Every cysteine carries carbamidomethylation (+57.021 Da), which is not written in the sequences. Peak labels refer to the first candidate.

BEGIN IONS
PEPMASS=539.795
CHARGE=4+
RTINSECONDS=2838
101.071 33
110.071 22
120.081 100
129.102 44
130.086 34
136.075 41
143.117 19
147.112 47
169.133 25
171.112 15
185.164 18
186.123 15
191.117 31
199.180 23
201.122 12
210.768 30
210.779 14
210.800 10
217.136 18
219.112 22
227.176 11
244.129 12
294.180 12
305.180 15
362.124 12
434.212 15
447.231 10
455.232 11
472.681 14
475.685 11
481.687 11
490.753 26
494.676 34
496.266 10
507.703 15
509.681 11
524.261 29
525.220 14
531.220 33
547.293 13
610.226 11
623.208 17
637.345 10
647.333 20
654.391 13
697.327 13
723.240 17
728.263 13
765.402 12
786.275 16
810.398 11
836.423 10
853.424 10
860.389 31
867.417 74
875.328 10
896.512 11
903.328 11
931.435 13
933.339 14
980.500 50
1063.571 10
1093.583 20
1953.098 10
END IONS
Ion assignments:
147.112 y1 +K
647.333 y5
810.398 y6 +Y
867.417 y7 +G
434.212 y7(2+)
980.500 y8 +L
490.753 y8(2+)
1093.583 y9 +L
547.293 y9(2+)
524.261 b5
637.345 b6 +I
765.402 b7 +Q
447.231 b8(2+) +Q
1063.571 b10 +AV
129.102 y1-18
130.086 y1-17
217.136 a2
496.266 a5
101.071 immonium Q
110.071 immonium H
136.075 immonium Y
Possible peptides:
  IMAHAIQQAVLLGYNEEKK, 0.99
Matched intensity: 42%
Cleavages seen: 10 of 18
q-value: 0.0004
Protein match: Uncharacterized protein LOC116290938 (LOC116290938, A0A6P8HMQ5)

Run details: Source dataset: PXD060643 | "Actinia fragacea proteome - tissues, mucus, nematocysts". Origin (species): Actinia fragacea. Sample details: extract: SDT buffer protein extract, trypsin digest. The protein sample was treated with trypsin for digestion. Note that the instrument was Q Exactive HF.